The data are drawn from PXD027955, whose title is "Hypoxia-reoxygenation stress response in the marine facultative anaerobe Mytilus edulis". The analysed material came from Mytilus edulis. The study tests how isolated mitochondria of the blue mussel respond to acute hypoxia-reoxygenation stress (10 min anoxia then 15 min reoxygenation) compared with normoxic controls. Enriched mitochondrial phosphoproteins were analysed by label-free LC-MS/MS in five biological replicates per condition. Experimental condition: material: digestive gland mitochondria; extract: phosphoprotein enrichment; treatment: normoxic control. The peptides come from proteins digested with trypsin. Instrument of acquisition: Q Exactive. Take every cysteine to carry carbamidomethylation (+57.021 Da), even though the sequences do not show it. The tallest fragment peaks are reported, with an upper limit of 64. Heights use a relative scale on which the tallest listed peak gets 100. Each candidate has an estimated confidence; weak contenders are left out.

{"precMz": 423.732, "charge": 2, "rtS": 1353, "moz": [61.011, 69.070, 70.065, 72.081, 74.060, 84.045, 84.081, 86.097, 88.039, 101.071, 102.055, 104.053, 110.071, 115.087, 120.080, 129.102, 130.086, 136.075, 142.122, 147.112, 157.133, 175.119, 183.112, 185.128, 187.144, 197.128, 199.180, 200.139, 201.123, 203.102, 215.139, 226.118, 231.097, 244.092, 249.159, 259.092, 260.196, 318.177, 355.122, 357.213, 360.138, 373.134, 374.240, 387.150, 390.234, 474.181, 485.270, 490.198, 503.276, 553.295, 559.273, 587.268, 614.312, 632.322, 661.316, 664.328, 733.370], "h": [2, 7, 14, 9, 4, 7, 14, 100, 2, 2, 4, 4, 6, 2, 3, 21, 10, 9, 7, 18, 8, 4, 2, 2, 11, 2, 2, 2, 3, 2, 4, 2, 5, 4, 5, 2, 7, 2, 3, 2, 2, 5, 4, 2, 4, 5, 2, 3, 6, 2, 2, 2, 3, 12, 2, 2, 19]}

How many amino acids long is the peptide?
It contains 7 residues.

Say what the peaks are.
y1 at 147.112, y2 at 260.196, y3 at 374.240, y4 at 503.276, y5 at 632.322, y6 at 733.370, b2 at 215.139, b5 at 587.268, y1-H2O at 129.102, y1-NH3 at 130.086, y3-NH3 at 357.213, y4-H2O at 485.270, y5-H2O at 614.312, b2-H2O at 197.128, a2 at 187.144, a5 at 559.273, TE-CO internal at 203.102, TE internal at 231.097, EN internal at 244.092, EE internal at 259.092, EEN-H2O internal at 355.122, TEE internal at 360.138, EEN internal at 373.134, TEEN internal at 474.181, immonium T at 74.060, immonium E-H2O at 84.045, immonium K-NH3 at 84.081, immonium L/I at 86.097, immonium E at 102.055

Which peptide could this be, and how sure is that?
ITEENIK
Estimated probability: 0.99
Could also be: none

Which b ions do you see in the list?
b2 and b5.

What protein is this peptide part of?
RNA helicase (MEDL_2870, A0A8S3PUI8), residues 96 to 102.

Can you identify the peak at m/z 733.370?
Identity of m/z 733.370: y6 - the last 6 residues (TEENIK), charge 1+.

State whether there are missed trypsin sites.
No missed sites.